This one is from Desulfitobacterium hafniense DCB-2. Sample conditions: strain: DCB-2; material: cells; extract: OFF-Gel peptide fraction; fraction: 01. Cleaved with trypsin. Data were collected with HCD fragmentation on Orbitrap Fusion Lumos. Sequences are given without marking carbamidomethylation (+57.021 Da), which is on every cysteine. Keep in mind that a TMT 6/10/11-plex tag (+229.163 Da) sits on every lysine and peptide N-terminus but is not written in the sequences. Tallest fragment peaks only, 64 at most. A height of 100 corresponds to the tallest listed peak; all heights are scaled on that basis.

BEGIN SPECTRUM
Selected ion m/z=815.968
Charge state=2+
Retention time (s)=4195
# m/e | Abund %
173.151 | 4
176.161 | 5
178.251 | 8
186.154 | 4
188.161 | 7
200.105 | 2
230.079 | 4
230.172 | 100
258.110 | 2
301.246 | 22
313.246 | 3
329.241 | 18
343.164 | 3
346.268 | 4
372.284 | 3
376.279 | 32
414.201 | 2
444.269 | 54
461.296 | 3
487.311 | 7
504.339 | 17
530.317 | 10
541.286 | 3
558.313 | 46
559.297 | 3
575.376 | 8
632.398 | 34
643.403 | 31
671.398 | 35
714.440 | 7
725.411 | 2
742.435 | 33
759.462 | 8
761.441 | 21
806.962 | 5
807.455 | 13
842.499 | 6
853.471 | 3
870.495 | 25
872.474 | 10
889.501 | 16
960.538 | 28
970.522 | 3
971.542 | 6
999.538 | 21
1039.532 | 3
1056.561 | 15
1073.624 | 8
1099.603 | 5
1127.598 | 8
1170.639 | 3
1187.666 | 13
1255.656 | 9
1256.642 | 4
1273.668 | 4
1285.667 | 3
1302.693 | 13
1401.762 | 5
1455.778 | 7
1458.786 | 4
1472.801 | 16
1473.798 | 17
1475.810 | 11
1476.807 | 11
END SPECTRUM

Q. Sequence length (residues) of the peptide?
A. It has 11 residues.

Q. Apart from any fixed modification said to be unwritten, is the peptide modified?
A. None.

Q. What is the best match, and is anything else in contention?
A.
1. VDNLAQEGAQK, probability 99%

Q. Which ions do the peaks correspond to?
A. AQ internal at 200.105 | DN internal at 230.079 | intact tag at 230.172 | QE internal at 258.110 | a1 at 301.246 | b1 at 329.241 | DNL internal at 343.164 | y1 at 376.279 | DNLA internal at 414.201 | b2 at 444.269 | y2-NH3 at 487.311 | y2 at 504.339 | a3 at 530.317 | b3-NH3 at 541.286 | b3 at 558.313 | y3 at 575.376 | y4 at 632.398 | a4 at 643.403 | b4 at 671.398 | a5 at 714.440 | b5-NH3 at 725.411 | b5 at 742.435 | y5 at 761.441 | precursor-H2O²⁺ at 806.962 | precursor-NH3²⁺ at 807.455 | a6 at 842.499 | b6-NH3 at 853.471 | b6 at 870.495 | y6-NH3 at 872.474 | y6 at 889.501 | y7 at 960.538 | a7 at 971.542 | b7 at 999.538 | b8-NH3 at 1039.532 | b8 at 1056.561 | y8 at 1073.624 | a9 at 1099.603 | b9 at 1127.598 | y9-NH3 at 1170.639 | y9 at 1187.666 | b10 at 1255.656 | y10-NH3 at 1285.667 | y10 at 1302.693

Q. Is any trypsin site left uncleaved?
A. Zero missed sites.